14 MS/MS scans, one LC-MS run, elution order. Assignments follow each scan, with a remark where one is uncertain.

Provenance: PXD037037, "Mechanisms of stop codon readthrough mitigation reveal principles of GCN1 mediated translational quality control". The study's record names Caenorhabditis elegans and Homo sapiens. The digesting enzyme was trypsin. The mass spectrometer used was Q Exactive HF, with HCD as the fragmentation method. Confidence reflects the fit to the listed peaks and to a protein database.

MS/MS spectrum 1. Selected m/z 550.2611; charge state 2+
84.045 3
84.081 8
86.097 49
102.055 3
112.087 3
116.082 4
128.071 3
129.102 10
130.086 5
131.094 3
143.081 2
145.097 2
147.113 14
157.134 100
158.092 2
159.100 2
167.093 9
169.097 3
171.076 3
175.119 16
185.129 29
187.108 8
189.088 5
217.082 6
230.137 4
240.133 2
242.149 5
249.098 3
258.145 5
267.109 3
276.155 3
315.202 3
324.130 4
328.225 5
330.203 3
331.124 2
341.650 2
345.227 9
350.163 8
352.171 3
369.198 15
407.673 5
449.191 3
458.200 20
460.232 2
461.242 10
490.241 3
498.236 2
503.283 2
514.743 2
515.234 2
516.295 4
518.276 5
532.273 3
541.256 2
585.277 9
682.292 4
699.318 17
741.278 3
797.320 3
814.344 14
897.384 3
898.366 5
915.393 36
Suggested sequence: AITDNSEH(cam)R (prob. 75%) / something else (prob. 25%)
Identified fragments: imm E-H2O = 84.05, imm L/I = 86.10, imm E = 102.06, imm R-NH3 = 112.09, a2 = 157.13, y1-NH3 = 158.09, y1 = 175.12, b2 = 185.13, int TD-CO = 189.09, int TD = 217.08, int EH(cam) = 324.13, int TDN = 331.12, y5-NH3 2+ = 341.65, y5 2+ = 350.16, y2-NH3 = 352.17, y2 = 369.20, y6 2+ = 407.67, y7-H2O 2+ = 449.19, y7 2+ = 458.20, y8 2+ = 514.74, precursor-H2O 2+ = 541.26, y4 = 585.28, y5-NH3 = 682.29, y5 = 699.32, y6-NH3 = 797.32, y6 = 814.34, y7-H2O = 897.38, y7-NH3 = 898.37, y7 = 915.39

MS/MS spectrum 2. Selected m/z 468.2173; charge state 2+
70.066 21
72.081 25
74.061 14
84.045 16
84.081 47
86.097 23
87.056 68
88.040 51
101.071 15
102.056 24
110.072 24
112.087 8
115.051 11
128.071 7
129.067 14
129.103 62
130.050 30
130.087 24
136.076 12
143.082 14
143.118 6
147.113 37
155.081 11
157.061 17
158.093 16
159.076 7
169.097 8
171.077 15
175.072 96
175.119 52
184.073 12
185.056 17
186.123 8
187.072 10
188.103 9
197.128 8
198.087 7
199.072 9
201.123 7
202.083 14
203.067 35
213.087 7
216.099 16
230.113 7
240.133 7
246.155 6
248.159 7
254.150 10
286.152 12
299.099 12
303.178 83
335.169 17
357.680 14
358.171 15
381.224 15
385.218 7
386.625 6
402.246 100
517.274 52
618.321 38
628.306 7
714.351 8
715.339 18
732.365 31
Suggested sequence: DSNTDVGAR isolated at M+1 (prob. 99%)
Identified fragments: imm V = 72.08, imm T = 74.06, imm N = 87.06, a1 = 88.04, int GA-CO = 101.07, imm R-NH3 = 112.09, int GA = 129.07, y1-NH3 = 158.09, a2 = 175.07, y1 = 175.12, int SN-H2O = 184.07, b2-H2O = 185.06, int NT-CO = 188.10, int NT-H2O = 198.09, int SN = 202.08, b2 = 203.07, int NT = 216.10, y2 = 246.16, y3-NH3 = 286.15, b3-H2O = 299.10, y3 = 303.18, y7-H2O 2+ = 357.68, y7-NH3 2+ = 358.17, y4-NH3 = 385.22, y4 = 402.25, y5 = 517.27, y6 = 618.32, y7-H2O = 714.35, y7-NH3 = 715.34, y7 = 732.37

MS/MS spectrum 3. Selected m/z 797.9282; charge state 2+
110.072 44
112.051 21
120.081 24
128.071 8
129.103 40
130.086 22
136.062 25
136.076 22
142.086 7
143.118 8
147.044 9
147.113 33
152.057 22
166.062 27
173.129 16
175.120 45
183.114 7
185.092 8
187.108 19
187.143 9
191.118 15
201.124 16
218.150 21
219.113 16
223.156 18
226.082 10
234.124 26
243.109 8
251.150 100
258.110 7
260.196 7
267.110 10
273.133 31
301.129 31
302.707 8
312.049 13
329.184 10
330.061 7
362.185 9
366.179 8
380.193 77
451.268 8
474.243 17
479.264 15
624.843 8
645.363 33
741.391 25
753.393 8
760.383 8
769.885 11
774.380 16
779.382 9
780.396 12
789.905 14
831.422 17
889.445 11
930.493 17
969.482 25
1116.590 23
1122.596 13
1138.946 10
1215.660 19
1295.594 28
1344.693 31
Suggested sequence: LHEVK(cm)VADGLQEAK (prob. 75%) / something else (prob. 25%)
Identified fragments: imm H = 110.07, y1-H2O = 129.10, y1-NH3 = 130.09, y1 = 147.11, y2-NH3 = 201.12, y2 = 218.15, a2 = 223.16, b2 = 251.15, int QE = 258.11, int HE = 267.11, y3-H2O = 329.18, b3-H2O = 362.19, int HEV = 366.18, b3 = 380.19, a4 = 451.27, b4 = 479.26, y6 = 645.36, y13 2+ = 741.39, y7 = 760.38, y8 = 831.42, y9 = 930.49, y10 = 1116.59, y11 = 1215.66, y12 = 1344.69

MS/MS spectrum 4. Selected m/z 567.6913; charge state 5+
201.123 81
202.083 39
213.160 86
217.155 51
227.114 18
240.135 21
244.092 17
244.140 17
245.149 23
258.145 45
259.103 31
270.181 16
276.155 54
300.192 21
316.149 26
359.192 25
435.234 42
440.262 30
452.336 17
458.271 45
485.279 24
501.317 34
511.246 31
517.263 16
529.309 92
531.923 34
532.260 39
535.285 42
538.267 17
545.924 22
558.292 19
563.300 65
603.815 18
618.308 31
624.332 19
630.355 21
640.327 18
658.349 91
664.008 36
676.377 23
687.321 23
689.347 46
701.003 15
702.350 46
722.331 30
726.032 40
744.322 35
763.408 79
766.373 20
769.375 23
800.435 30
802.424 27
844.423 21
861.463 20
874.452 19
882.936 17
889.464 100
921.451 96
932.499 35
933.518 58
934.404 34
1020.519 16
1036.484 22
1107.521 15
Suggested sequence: SRLTAEADANRLEAEHHAQAVSSLEK isolated at M+1 (prob. 99%)
Identified fragments: b2-NH3 = 227.11, b2 = 244.14, y2-H2O = 258.15, y2 = 276.16, b4-H2O = 440.26, b4 = 458.27, a5 = 501.32, b5 = 529.31, y10 2+ = 535.29, y5 = 563.30, y11 2+ = 603.82, a6 = 630.36, y17 3+ = 640.33, b6 = 658.35, y18 3+ = 664.01, b19 3+ = 701.00, y19 3+ = 702.35, y20 3+ = 726.03, y8 = 861.46, b16 2+ = 882.94, y9 = 932.50

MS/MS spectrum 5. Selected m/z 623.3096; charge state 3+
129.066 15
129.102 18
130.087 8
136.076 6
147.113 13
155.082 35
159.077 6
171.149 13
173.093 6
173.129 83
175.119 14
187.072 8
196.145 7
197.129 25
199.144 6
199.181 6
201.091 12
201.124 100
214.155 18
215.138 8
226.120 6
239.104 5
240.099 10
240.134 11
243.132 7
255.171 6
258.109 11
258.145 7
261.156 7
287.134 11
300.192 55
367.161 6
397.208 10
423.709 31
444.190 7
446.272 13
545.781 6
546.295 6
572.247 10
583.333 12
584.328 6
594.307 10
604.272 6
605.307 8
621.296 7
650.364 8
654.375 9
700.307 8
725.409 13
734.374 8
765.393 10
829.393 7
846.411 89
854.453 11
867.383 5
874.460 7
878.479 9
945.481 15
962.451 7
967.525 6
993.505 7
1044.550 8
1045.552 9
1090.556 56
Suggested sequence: unassigned

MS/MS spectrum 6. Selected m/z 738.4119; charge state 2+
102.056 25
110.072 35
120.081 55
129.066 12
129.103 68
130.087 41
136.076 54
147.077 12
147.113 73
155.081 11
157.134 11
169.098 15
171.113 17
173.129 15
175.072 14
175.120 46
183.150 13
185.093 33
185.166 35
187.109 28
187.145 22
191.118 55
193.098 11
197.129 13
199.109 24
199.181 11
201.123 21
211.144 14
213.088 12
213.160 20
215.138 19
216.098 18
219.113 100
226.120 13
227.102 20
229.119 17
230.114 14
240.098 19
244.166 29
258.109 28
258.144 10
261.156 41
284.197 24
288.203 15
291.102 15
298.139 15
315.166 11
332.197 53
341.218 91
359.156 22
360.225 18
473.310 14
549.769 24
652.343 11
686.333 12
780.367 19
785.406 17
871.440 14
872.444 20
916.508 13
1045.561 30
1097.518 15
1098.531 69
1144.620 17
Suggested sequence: AFLVEEQK(cm)IVNK (prob. 70%) / something else (prob. 30%)
Identified fragments: imm E = 102.06, imm F = 120.08, y1-H2O = 129.10, y1-NH3 = 130.09, y1 = 147.11, a2 = 191.12, b2 = 219.11, y2 = 261.16, b3 = 332.20, y3 = 360.23, y4 = 473.31, y7 = 916.51, y8 = 1045.56, y9 = 1144.62

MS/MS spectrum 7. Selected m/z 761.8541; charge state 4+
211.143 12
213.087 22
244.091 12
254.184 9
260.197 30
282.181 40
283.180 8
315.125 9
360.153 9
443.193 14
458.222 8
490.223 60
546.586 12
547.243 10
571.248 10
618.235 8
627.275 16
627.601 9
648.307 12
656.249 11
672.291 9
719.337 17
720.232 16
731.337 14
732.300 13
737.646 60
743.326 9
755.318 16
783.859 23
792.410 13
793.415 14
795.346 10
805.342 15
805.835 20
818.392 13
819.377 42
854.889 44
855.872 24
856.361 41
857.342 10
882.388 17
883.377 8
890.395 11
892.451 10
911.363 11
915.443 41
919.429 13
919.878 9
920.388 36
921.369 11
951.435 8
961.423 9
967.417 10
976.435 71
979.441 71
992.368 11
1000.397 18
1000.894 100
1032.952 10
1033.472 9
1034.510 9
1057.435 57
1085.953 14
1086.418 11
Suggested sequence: KVC(cam)VFGDQ(deam)HHLDEAAAGDIPSM(ox)SADDLK isolated at M+1 (prob. 90%)
Identified fragments: b2-NH3 = 211.14, int AGD = 244.09, y2 = 260.20, y9-CH4SO 2+ = 458.22, y9 2+ = 490.22, b14 3+ = 546.59, y6 = 648.31, b12 2+ = 719.34, b13 2+ = 783.86, y7 = 795.35, y8-CH4SO = 818.39, b14 2+ = 819.38, b15 2+ = 854.89, y8 = 882.39, b16 2+ = 890.40, y9-CH4SO = 915.44, y9-H2O = 961.42, b18-H2O 2+ = 967.42, b18 2+ = 976.44, y9 = 979.44

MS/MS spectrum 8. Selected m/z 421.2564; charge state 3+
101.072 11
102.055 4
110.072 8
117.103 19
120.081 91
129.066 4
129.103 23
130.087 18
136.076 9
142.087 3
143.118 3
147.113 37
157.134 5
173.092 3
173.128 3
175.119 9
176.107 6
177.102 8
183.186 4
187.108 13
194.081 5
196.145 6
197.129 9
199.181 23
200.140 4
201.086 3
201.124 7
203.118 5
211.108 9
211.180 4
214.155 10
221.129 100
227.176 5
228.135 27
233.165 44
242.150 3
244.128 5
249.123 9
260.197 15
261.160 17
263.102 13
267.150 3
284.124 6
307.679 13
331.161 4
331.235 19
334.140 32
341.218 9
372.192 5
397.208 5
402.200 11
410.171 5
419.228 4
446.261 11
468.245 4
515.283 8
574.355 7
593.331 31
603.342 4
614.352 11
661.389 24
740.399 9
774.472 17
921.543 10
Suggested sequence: VQIFLSGK(cm)ALK (prob. 75%) / something else (prob. 25%)
Identified fragments: imm Q = 101.07, imm F = 120.08, y1-H2O = 129.10, y1-NH3 = 130.09, y1 = 147.11, a2 = 200.14, b2-NH3 = 211.11, b2 = 228.14, y2 = 260.20, int SGK(cm) = 331.16, y3 = 331.24, b3 = 341.22, int SGK(cm)A = 402.20, y5 = 574.36, y6 = 661.39, y7 = 774.47, y8 = 921.54

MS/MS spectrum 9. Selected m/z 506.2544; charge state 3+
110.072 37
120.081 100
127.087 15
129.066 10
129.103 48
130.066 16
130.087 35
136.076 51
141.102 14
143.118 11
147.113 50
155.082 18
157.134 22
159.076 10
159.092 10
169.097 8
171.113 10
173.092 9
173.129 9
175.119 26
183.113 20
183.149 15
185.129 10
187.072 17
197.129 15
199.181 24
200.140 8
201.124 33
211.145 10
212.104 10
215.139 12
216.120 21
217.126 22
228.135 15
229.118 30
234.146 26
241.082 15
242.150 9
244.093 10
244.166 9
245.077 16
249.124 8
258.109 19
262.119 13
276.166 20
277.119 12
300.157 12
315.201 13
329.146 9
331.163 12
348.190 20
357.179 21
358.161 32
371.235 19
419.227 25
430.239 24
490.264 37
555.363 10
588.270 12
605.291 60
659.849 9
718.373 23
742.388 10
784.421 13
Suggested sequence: IN(deam)ELQEALDAANSK (prob. 65%) / INELQ(deam)EALDAANSK (prob. 30%)
Identified fragments for the leading candidate: y1-H2O = 129.10, y1-NH3 = 130.09, y1 = 147.11, a2 = 201.12, b2 = 229.12, y2 = 234.15, int DAA = 258.11, int ALD = 300.16, int QEA = 329.15, y3-NH3 = 331.16, y3 = 348.19, b3 = 358.16, y4 = 419.23, y5 = 490.26, y6-NH3 = 588.27, y6 = 605.29, y7 = 718.37

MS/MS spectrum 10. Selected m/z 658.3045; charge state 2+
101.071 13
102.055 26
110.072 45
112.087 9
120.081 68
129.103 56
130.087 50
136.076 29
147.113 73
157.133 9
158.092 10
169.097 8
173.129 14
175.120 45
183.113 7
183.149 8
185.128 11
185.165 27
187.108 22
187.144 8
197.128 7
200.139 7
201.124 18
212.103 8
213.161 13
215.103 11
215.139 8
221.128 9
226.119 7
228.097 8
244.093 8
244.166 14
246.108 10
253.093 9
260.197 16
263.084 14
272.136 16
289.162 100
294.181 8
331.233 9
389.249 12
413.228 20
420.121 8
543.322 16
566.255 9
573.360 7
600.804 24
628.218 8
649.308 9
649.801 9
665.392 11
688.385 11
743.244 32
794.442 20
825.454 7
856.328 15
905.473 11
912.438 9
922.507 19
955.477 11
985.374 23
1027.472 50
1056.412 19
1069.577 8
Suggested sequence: C(pyrocam)FEAHDIEALK (prob. 70%) / something else (prob. 30%)
Identified fragments: imm E = 102.06, imm H = 110.07, imm F = 120.08, y1-H2O = 129.10, y1-NH3 = 130.09, y1 = 147.11, y2 = 260.20, a2 = 263.08, y3 = 331.23, y7 2+ = 413.23, b3 = 420.12, y5 = 573.36, b5 = 628.22, y6 = 688.39, b6 = 743.24, y7 = 825.45, b7 = 856.33, b8 = 985.37, b9 = 1056.41

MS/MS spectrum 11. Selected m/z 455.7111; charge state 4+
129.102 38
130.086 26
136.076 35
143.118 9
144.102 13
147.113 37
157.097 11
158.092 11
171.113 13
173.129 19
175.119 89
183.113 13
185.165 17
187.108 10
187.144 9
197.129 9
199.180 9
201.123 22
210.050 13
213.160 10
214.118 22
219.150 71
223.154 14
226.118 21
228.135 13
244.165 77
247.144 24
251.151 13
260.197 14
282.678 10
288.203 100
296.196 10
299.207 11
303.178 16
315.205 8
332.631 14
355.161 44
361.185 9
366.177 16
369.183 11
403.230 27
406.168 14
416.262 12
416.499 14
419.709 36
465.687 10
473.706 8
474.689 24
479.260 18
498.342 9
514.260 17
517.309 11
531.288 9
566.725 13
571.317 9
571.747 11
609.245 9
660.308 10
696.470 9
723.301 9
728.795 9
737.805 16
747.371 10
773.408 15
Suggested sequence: VFVGGLPSDYSEQDLR plus a calcium ion in place of two protons (+37.947 Da), site not determined (prob. 40%) / something else (prob. 60%)
Identified fragments: imm Y = 136.08, y1-NH3 = 158.09, y1 = 175.12, int VGG = 214.12, a2 = 219.15, int GGL = 228.14, b2 = 247.14, y2 = 288.20, int FVGG = 361.19, b4 = 403.23, y7-H2O 2+ = 465.69, y7 2+ = 474.69, y4-NH3 = 514.26, y4 = 531.29, y13-H2O 2+ = 728.80, y13 2+ = 737.81

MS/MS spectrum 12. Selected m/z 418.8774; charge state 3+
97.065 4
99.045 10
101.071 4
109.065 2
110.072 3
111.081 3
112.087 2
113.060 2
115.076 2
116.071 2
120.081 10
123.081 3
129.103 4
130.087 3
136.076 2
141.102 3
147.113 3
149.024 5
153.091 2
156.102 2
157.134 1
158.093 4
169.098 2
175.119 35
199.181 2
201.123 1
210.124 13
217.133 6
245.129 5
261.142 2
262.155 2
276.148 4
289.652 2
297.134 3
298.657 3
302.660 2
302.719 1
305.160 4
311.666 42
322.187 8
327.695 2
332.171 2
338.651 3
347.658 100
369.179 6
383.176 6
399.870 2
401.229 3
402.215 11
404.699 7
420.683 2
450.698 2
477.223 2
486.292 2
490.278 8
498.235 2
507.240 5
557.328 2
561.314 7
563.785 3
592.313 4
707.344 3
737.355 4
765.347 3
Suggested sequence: GAIISVDAAPFR and a calcium ion in place of two protons (+37.947 Da), position not fixed by the fragments (prob. 90%)
Identified fragments: a2 = 101.07, imm R-NH3 = 112.09, imm F = 120.08, y1-NH3 = 158.09, y1 = 175.12, y3 2+ = 210.12, y2-NH3 = 305.16, y2 = 322.19, y11 3+ = 399.87, y3-H2O = 401.23, y3-NH3 = 402.22, y8 2+ = 450.70, y4 = 490.28, y9-H2O 2+ = 498.24, y9 2+ = 507.24, y5 = 561.31, y10 2+ = 563.79, a8 = 737.36, b8 = 765.35

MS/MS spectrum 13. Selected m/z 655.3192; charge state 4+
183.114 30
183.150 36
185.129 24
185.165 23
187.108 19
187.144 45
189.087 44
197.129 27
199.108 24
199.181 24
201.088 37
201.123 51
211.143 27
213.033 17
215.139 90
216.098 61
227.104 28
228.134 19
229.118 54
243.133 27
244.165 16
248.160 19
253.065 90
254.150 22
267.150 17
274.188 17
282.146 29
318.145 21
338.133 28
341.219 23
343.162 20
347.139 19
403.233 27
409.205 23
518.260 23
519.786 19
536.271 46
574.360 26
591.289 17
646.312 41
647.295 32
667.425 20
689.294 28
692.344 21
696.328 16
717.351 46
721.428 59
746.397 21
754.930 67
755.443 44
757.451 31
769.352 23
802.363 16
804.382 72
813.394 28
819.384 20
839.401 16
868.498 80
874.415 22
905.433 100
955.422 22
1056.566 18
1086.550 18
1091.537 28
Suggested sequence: TTYAVDHREGYPFFINNLDTDK isolated at M+2 (prob. 60%) / something else (prob. 40%)
Identified fragments: b5-H2O = 518.26, b5 = 536.27, b11 2+ = 647.30, b13 2+ = 769.35, y7-NH3 = 802.36, y7 = 819.38

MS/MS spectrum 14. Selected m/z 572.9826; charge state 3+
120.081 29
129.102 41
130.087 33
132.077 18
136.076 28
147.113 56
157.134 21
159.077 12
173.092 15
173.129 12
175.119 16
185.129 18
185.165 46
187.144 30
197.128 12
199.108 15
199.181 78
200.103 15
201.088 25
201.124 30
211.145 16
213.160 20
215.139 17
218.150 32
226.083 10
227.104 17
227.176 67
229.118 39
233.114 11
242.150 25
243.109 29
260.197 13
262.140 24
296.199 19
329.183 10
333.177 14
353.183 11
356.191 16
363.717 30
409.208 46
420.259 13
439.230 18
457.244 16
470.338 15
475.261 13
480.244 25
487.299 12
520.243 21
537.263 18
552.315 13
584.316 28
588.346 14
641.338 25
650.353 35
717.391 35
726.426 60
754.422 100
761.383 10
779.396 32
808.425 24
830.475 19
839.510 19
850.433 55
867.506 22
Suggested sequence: AQLRN(deam)GLIAELQFDK (prob. 90%) / AQ(deam)LRNGLIAELQFDK (prob. 5%)
Identified fragments for the leading candidate: imm F = 120.08, y1-H2O = 129.10, y1-NH3 = 130.09, y1 = 147.11, b2 = 200.10, y2 = 262.14, y3 = 409.21, y4-NH3 = 520.24, y4 = 537.26, b5 = 584.32, b6 = 641.34, y5 = 650.35, a7 = 726.43, b7 = 754.42, y6-H2O = 761.38, y6 = 779.40, a8 = 839.51, y7 = 850.43, b8 = 867.51